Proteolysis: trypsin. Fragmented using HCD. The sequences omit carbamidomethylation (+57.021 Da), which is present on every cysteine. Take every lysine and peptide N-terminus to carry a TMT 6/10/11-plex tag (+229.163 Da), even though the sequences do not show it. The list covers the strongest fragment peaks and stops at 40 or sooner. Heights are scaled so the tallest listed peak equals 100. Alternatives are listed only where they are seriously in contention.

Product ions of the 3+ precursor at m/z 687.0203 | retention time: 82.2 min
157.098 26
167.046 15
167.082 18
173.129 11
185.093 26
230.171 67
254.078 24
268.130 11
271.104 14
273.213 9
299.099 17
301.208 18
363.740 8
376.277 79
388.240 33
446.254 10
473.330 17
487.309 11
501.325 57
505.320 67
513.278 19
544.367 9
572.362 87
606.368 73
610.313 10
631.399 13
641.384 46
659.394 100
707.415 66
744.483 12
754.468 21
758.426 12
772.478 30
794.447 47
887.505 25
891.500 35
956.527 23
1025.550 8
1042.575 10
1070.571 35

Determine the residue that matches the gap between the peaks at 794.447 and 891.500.
The distance between the peaks is 97.053, which fits the residue mass of proline (P), 97.053.

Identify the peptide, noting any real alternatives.
ASLASLDS(ph)NPSTTEK
Estimated probability: 0.99
Competing matches: none in contention

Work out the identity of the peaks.
internal PS-CO 157.098 | internal PS-H2O 167.082 | internal PS 185.093 | tag ion 230.171 | a(1) 273.213 | b(1) 301.208 | y(1) 376.277 | b(2) 388.240 | y(6)(2+) 446.254 | a(3) 473.330 | y(2)-H2O 487.309 | b(3) 501.325 | y(2) 505.320 | a(4) 544.367 | b(4) 572.362 | y(3) 606.368 | a(5) 631.399 | b(5)-H2O 641.384 | b(5) 659.394 | y(4) 707.415 | a(6) 744.483 | b(6)-H2O 754.468 | b(6) 772.478 | y(5) 794.447 | b(7) 887.505 | y(6) 891.500 | b(8)-H3PO4 956.527 | b(9)-H3PO4 1070.571

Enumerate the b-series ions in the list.
b1, b2, b3, b4, b5, b6 and b7.

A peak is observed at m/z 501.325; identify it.
m/z 501.325 corresponds to b(3), i.e. the first 3 residues (ASL), charge 1+.

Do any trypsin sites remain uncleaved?
Zero.

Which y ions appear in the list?
y1, y2, y3, y4, y5 and y6.